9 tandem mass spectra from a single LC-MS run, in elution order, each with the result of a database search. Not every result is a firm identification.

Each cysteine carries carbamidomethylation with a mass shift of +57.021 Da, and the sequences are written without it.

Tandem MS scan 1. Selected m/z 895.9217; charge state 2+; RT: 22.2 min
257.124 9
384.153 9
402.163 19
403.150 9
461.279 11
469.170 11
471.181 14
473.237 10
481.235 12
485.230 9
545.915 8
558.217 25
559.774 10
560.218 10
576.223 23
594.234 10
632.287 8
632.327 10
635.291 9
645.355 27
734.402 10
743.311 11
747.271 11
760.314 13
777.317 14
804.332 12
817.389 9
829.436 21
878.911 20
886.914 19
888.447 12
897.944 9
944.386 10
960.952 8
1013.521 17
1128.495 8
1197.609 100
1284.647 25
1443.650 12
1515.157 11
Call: SASSSSSPSPSPSPSLSNK - strong
Modified residues: none; Molecular formula: C72H119N21O32; Theoretical neutral mass: 1789.8330 Da; Mass error: -2.3 ppm
Peak annotations:
257.124 9 none
384.153 9 none
402.163 19 b5-H2O
403.150 9 none
461.279 11 y4
469.170 11 none
471.181 14 none
473.237 10 none
481.235 12 none
485.230 9 none
545.915 8 none
558.217 25 none
559.774 10 none
560.218 10 none
576.223 23 b7-H2O
594.234 10 b7
632.287 8 none
632.327 10 none
635.291 9 none
645.355 27 y6
734.402 10 none
743.311 11 none
747.271 11 none
760.314 13 b9-H2O
777.317 14 none
804.332 12 none
817.389 9 none
829.436 21 y8
878.911 20 none
886.914 19 prec-H2O^2
888.447 12 none
897.944 9 none
944.386 10 b11-H2O
960.952 8 none
1013.521 17 y10
1128.495 8 b13-H2O
1197.609 100 y12
1284.647 25 y13
1443.650 12 b16
1515.157 11 none

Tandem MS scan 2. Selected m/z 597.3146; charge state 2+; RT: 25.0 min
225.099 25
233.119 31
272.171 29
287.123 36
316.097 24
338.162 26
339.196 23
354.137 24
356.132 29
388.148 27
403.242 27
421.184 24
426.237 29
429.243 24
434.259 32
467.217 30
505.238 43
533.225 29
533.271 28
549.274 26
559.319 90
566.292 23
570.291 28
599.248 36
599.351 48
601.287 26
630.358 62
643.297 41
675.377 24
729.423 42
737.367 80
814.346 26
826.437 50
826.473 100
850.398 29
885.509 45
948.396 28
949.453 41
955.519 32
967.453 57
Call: LITESSESLSK - strong
Modified residues: none; Molecular formula: C50H88N12O21; Theoretical neutral mass: 1192.6187 Da; Mass error: -3.4 ppm
Peak annotations:
225.099 25 none
233.119 31 none
272.171 29 none
287.123 36 none
316.097 24 none
338.162 26 none
339.196 23 none
354.137 24 none
356.132 29 none
388.148 27 none
403.242 27 none
421.184 24 none
426.237 29 none
429.243 24 none
434.259 32 y4
467.217 30 none
505.238 43 none
533.225 29 none
533.271 28 none
549.274 26 none
559.319 90 none
566.292 23 none
570.291 28 none
599.248 36 none
599.351 48 none
601.287 26 none
630.358 62 none
643.297 41 none
675.377 24 none
729.423 42 none
737.367 80 y7
814.346 26 none
826.437 50 none
826.473 100 none
850.398 29 none
885.509 45 none
948.396 28 none
949.453 41 y9-H2O
955.519 32 none
967.453 57 y9

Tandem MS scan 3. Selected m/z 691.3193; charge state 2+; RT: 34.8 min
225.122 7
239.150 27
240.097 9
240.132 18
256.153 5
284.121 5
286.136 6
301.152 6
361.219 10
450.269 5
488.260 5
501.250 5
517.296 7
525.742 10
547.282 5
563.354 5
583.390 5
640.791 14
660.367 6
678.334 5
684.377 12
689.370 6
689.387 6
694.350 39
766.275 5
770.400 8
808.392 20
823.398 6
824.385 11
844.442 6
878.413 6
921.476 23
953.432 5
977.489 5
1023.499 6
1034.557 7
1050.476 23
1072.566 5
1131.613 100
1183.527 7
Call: TPCEDYVEAAVK - strong
Modified residues: only the fixed ones; Molecular formula: C59H92N14O22S; Theoretical neutral mass: 1380.6231 Da; Mass error: +0.7 ppm
Peak annotations:
225.122 7 none
239.150 27 none
240.097 9 none
240.132 18 none
256.153 5 none
284.121 5 none
286.136 6 none
301.152 6 none
361.219 10 none
450.269 5 none
488.260 5 none
501.250 5 none
517.296 7 y5
525.742 10 none
547.282 5 none
563.354 5 none
583.390 5 none
640.791 14 y11^2
660.367 6 none
678.334 5 none
684.377 12 none
689.370 6 none
689.387 6 none
694.350 39 none
766.275 5 b6
770.400 8 none
808.392 20 none
823.398 6 none
824.385 11 none
844.442 6 none
878.413 6 none
921.476 23 none
953.432 5 none
977.489 5 none
1023.499 6 y9
1034.557 7 none
1050.476 23 none
1072.566 5 none
1131.613 100 none
1183.527 7 y10

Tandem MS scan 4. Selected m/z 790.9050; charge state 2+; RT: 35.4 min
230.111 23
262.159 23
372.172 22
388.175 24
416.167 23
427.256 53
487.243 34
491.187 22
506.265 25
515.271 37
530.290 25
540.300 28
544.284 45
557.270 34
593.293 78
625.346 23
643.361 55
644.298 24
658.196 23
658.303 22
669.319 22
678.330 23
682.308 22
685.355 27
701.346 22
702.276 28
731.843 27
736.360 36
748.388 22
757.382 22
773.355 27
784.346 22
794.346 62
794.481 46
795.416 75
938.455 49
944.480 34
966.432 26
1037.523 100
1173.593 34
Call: LIESGHSVDVPWNK - weak
Peak annotations:
230.111 23 none
262.159 23 none
372.172 22 none
388.175 24 none
416.167 23 none
427.256 53 none
487.243 34 none
491.187 22 none
506.265 25 none
515.271 37 none
530.290 25 none
540.300 28 none
544.284 45 y4
557.270 34 none
593.293 78 none
625.346 23 none
643.361 55 y5
644.298 24 none
658.196 23 none
658.303 22 none
669.319 22 none
678.330 23 none
682.308 22 none
685.355 27 none
701.346 22 none
702.276 28 none
731.843 27 none
736.360 36 none
748.388 22 none
757.382 22 none
773.355 27 none
784.346 22 none
794.346 62 none
794.481 46 none
795.416 75 none
938.455 49 b9
944.480 34 y8
966.432 26 none
1037.523 100 b10
1173.593 34 none

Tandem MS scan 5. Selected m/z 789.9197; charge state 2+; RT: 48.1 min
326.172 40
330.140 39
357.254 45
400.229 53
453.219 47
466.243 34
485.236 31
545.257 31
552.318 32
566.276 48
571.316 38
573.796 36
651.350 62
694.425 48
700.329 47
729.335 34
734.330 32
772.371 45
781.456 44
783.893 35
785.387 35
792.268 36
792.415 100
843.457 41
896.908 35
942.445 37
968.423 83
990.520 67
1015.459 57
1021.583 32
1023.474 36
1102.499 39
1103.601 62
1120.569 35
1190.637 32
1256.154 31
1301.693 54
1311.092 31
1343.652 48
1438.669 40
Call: TSSLSLFEAQSAPLK - strong
Modified residues: none; Molecular formula: C70H115N17O24; Theoretical neutral mass: 1577.8301 Da; Mass error: -3.3 ppm
Peak annotations:
326.172 40 none
330.140 39 none
357.254 45 y3
400.229 53 none
453.219 47 none
466.243 34 none
485.236 31 none
545.257 31 none
552.318 32 y10^2
566.276 48 none
571.316 38 b6-H2O
573.796 36 none
651.350 62 none
694.425 48 none
700.329 47 none
729.335 34 none
734.330 32 none
772.371 45 none
781.456 44 none
783.893 35 none
785.387 35 none
792.268 36 none
792.415 100 none
843.457 41 y8
896.908 35 none
942.445 37 none
968.423 83 none
990.520 67 y9
1015.459 57 none
1021.583 32 none
1023.474 36 none
1102.499 39 none
1103.601 62 y10
1120.569 35 none
1190.637 32 y11
1256.154 31 none
1301.693 54 none
1311.092 31 none
1343.652 48 none
1438.669 40 none

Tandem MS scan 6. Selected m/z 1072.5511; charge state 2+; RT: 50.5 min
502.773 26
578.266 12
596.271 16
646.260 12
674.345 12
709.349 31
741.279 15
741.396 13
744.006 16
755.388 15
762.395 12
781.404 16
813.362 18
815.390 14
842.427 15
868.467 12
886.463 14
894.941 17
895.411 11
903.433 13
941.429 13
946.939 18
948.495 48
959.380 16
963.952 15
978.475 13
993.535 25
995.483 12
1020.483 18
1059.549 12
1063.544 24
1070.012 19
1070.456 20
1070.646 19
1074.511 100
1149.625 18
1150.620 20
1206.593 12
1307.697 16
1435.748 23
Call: FTPSYIQSAGVNVQQIYTK - strong
Modified residues: none; Molecular formula: C98H150N24O30; Theoretical neutral mass: 2143.0950 Da; Mass error: -3.4 ppm
Peak annotations:
502.773 26 none
578.266 12 b5-H2O
596.271 16 b5
646.260 12 none
674.345 12 none
709.349 31 b6
741.279 15 none
741.396 13 none
744.006 16 none
755.388 15 none
762.395 12 none
781.404 16 none
813.362 18 none
815.390 14 none
842.427 15 none
868.467 12 none
886.463 14 none
894.941 17 none
895.411 11 none
903.433 13 none
941.429 13 none
946.939 18 none
948.495 48 y17^2
959.380 16 none
963.952 15 none
978.475 13 none
993.535 25 y8
995.483 12 b9
1020.483 18 none
1059.549 12 none
1063.544 24 prec-H2O^2
1070.012 19 none
1070.456 20 none
1070.646 19 none
1074.511 100 none
1149.625 18 y10
1150.620 20 y10 isotope
1206.593 12 none
1307.697 16 y12
1435.748 23 y13

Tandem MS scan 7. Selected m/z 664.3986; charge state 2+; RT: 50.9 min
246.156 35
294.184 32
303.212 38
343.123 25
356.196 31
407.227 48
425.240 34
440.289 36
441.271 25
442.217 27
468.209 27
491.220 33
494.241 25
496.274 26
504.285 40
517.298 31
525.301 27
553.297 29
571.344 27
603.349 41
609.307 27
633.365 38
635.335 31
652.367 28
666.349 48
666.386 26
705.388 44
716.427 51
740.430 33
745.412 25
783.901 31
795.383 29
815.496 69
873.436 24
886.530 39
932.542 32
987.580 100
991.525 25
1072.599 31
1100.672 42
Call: QVITAVLNQITK - very strong
Modified residues: none; Molecular formula: C59H106N16O18; Theoretical neutral mass: 1326.7871 Da; Mass error: -3.4 ppm
Peak annotations:
246.156 35 none
294.184 32 none
303.212 38 none
343.123 25 none
356.196 31 none
407.227 48 none
425.240 34 b4-NH3
440.289 36 none
441.271 25 none
442.217 27 none
468.209 27 none
491.220 33 none
494.241 25 none
496.274 26 b5-NH3
504.285 40 none
517.298 31 none
525.301 27 none
553.297 29 none
571.344 27 none
603.349 41 y5
609.307 27 none
633.365 38 none
635.335 31 none
652.367 28 none
666.349 48 none
666.386 26 none
705.388 44 none
716.427 51 y6
740.430 33 none
745.412 25 none
783.901 31 none
795.383 29 none
815.496 69 y7
873.436 24 none
886.530 39 y8
932.542 32 none
987.580 100 y9
991.525 25 none
1072.599 31 none
1100.672 42 y10

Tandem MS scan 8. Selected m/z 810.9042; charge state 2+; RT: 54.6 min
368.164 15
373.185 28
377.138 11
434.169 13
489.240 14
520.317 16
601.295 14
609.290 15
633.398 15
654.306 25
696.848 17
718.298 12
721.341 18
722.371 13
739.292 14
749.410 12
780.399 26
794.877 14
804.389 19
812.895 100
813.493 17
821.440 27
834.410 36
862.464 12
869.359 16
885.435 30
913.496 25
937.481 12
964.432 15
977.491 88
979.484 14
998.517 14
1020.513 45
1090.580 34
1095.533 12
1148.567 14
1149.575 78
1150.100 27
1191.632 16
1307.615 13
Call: LDPFQSVSVACLER - strong
Modified residues: only the fixed ones; Molecular formula: C70H113N19O23S; Theoretical neutral mass: 1619.7977 Da; Mass error: -2.4 ppm
Peak annotations:
368.164 15 none
373.185 28 none
377.138 11 none
434.169 13 none
489.240 14 none
520.317 16 none
601.295 14 b5
609.290 15 none
633.398 15 none
654.306 25 none
696.848 17 y12^2
718.298 12 none
721.341 18 none
722.371 13 none
739.292 14 none
749.410 12 none
780.399 26 none
794.877 14 none
804.389 19 none
812.895 100 none
813.493 17 none
821.440 27 none
834.410 36 y7
862.464 12 none
869.359 16 none
885.435 30 none
913.496 25 none
937.481 12 none
964.432 15 none
977.491 88 none
979.484 14 none
998.517 14 none
1020.513 45 y9
1090.580 34 none
1095.533 12 none
1148.567 14 y10
1149.575 78 none
1150.100 27 none
1191.632 16 none
1307.615 13 none

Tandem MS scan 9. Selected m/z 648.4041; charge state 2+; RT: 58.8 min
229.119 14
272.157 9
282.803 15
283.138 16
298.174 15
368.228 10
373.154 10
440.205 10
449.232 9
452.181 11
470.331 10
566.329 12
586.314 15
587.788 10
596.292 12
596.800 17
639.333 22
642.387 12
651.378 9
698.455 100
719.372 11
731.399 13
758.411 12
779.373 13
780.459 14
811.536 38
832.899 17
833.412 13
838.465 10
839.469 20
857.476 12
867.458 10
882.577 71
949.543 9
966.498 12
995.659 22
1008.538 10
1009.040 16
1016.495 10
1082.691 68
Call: NVSLALPVILTR - strong
Modified residues: none; Molecular formula: C59H106N16O16; Theoretical neutral mass: 1294.7973 Da; Mass error: -2.8 ppm
Peak annotations:
229.119 14 none
272.157 9 none
282.803 15 none
283.138 16 b3-H2O
298.174 15 none
368.228 10 none
373.154 10 none
440.205 10 none
449.232 9 none
452.181 11 none
470.331 10 none
566.329 12 none
586.314 15 none
587.788 10 none
596.292 12 none
596.800 17 none
639.333 22 none
642.387 12 none
651.378 9 none
698.455 100 y6
719.372 11 none
731.399 13 none
758.411 12 none
779.373 13 none
780.459 14 none
811.536 38 y7
832.899 17 none
833.412 13 none
838.465 10 none
839.469 20 none
857.476 12 none
867.458 10 none
882.577 71 y8
949.543 9 none
966.498 12 none
995.659 22 y9
1008.538 10 none
1009.040 16 none
1016.495 10 none
1082.691 68 y10

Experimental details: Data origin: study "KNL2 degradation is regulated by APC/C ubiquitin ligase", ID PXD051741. The biological material was derived from Arabidopsis thaliana. Recorded for this sample: extract: IgG bead affinity purification, in-gel tryptic digest. Protein cleavage by trypsin. The instrument used was maXis.